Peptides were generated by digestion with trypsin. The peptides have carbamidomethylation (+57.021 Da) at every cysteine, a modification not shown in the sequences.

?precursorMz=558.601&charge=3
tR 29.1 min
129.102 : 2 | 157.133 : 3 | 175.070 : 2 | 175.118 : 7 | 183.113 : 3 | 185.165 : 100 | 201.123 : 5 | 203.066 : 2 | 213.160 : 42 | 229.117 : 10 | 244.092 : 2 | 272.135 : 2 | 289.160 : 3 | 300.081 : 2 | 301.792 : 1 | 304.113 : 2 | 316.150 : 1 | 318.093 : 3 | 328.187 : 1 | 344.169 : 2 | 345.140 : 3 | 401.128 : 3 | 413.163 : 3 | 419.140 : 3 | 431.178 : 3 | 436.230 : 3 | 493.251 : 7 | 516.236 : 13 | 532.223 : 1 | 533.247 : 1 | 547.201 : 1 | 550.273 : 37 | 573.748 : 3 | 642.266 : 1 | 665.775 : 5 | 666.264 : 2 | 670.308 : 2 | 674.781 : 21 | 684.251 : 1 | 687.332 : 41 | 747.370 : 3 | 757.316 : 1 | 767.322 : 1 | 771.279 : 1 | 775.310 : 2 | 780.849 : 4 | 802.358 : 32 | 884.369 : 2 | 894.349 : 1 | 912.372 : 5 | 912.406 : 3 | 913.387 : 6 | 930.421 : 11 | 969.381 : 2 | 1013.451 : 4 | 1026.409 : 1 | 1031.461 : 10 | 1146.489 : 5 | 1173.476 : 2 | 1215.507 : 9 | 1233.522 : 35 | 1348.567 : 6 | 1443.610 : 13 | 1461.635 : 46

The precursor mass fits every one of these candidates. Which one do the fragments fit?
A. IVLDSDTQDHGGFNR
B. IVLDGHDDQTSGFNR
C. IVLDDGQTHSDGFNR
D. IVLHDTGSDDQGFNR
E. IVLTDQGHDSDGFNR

IVLDSDTQDHGGFNR, candidate A.

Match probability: 0.99
Labelled peaks:
* 175.070 = int(DS-CO)
* 175.118 = y1+
* 185.165 = a2+
* 201.123 = int(LD-CO)
* 203.066 = int(DS)
* 213.160 = b2+
* 229.117 = int(LD)
* 244.092 = int(QD)
* 272.135 = y2-NH3+
* 289.160 = y2+
* 300.081 = int(DSD-H2O)
* 304.113 = int(SDT)
* 316.150 = int(LDS)
* 318.093 = int(DSD)
* 328.187 = int(VLD)
* 344.169 = y6++
* 345.140 = int(DTQ)
* 419.140 = int(DSDT)
* 431.178 = int(LDSD)
* 436.230 = y3+
* 493.251 = y4+
* 516.236 = y9++
* 533.247 = y5-NH3+
* 550.273 = y5+
* 573.748 = y10++
* 665.775 = y12-H2O++
* 666.264 = y12-NH3++
* 670.308 = y6-NH3+
* 674.781 = y12++
* 687.332 = y6+
* 780.849 = y14++
* 802.358 = y7+
* 912.406 = y8-H2O+
* 913.387 = y8-NH3+
* 930.421 = y8+
* 1013.451 = y9-H2O+
* 1031.461 = y9+
* 1146.489 = y10+
* 1215.507 = y11-H2O+
* 1233.522 = y11+
* 1443.610 = y13-H2O+
* 1461.635 = y13+